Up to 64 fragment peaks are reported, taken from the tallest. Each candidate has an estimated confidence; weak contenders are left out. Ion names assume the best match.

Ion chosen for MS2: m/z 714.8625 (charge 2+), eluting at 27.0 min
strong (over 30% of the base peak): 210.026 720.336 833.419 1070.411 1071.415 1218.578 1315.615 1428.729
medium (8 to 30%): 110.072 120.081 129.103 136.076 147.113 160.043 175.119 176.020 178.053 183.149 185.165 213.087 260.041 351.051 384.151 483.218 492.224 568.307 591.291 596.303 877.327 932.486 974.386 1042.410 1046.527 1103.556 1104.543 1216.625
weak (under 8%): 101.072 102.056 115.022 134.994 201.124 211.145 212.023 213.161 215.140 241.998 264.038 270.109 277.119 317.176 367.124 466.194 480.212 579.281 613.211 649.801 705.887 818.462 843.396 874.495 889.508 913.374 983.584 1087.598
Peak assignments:
m/z 102.056: immonium E
m/z 175.119: y1+
m/z 183.149: a2+
m/z 211.145: b2+
m/z 270.109: internal PDG
m/z 384.151: internal PDGN
m/z 480.212: b5-NH3+
m/z 483.218: internal PDGNV
m/z 492.224: y4+
m/z 568.307: a6+
m/z 579.281: b6-NH3+
m/z 591.291: y5+
m/z 596.303: b6+
m/z 649.801: y12-NH3++
m/z 720.336: y6+
m/z 833.419: y7+
m/z 932.486: y8+
m/z 1046.527: y9+
m/z 1103.556: y10+
m/z 1218.578: y11+
m/z 1315.615: y12+
Best match: LPDGNVIEVGMER
Confidence: high
Next best: none
Chemical formula: C60H101N17O21S | Monoisotopic mass: 1427.7079 Da | From protein: Centractin, putative (ACA1_036330, L8HDV5) | Position in protein: 247-259 | Precursor neutral mass: 1427.710 Da | Stretches of unproven order: G10-E12

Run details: The material is from Acanthamoeba castellanii str. Neff. Recorded for this sample: strain: Neff; material: purified mature cyst walls. Peptides were produced with trypsin as the protease.